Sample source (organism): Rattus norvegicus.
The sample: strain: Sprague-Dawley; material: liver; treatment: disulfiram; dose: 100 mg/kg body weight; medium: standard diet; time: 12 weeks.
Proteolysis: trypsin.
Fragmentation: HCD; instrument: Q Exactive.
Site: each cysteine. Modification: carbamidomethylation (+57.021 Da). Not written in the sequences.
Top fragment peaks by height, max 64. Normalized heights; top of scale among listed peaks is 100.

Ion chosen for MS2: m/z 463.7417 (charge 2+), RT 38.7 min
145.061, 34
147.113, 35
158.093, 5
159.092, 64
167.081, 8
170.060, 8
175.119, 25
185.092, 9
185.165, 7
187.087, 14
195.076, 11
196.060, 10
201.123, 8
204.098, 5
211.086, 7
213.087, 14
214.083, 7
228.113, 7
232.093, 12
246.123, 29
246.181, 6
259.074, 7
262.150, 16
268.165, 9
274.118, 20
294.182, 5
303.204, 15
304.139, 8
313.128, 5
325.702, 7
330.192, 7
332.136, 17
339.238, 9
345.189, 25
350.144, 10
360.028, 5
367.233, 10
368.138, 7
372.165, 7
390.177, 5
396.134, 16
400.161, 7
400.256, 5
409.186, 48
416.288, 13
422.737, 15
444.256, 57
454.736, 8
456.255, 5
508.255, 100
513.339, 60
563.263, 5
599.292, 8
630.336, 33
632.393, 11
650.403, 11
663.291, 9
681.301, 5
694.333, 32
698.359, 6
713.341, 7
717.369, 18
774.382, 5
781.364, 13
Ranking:
1. EM(ox)HPLGVK, 0.99
Mods: oxidation on M2; Formula: C40H67N11O12S; Bonds covered: 6 of 7; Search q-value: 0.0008; Protein's organism: Rattus norvegicus; Observed mass: 925.469 Da; Specificity: one end was not made by the enzyme; Stretches of unproven order: E1-M2
Peak annotations: y_1 at 147.113, y_2 at 246.181, y_3 at 303.204, y_4 at 416.288, y_5 at 513.339, y_6 at 650.403, y_6²⁺ at 325.702, b_6 at 681.301, b_2-CH4SO at 213.087, b_2-H2O at 259.074, b_3-CH4SO at 350.144, b_3-H2O at 396.134, b_6-H2O at 663.291, precursor-H2O²⁺ at 454.736